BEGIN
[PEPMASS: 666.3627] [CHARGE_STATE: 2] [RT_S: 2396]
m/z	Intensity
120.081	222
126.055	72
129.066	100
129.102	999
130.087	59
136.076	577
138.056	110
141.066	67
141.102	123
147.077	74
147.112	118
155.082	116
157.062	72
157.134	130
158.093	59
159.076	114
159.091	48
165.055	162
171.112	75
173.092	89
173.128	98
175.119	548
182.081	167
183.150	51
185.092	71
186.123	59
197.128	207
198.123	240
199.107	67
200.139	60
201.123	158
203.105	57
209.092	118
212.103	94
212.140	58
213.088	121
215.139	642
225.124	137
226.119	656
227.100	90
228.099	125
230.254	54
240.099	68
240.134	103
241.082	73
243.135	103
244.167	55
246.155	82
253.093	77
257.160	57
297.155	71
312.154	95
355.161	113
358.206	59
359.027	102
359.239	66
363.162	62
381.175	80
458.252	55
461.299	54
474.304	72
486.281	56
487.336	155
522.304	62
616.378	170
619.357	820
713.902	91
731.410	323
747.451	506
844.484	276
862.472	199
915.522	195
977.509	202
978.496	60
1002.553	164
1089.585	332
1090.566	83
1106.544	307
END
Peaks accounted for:
175.119 y1
246.155 y2
359.239 y3
487.336 y4
616.378 y5
731.410 y6
844.484 y7
915.522 y8
1002.553 y9
1089.585 y10
243.135 b2
158.093 y1-NH3
225.124 b2-H2O
312.154 b3-H2O
215.139 a2
Peptide candidates:
  ELSSALDEKIAR [0.99]
Modified residues: none | Theoretical neutral mass: 1330.7092 Da | Error: +1.2 ppm | Explained intensity: 26% | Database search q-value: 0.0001 | Observed mass: 1330.711 Da

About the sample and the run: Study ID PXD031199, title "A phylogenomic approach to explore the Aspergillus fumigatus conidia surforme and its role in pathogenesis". Sample conditions: material: conidial surface peptides (trypsin shaving); medium: potato dextrose agar. Proteins were subjected to digestion with trypsin. Data were collected on Q Exactive HF.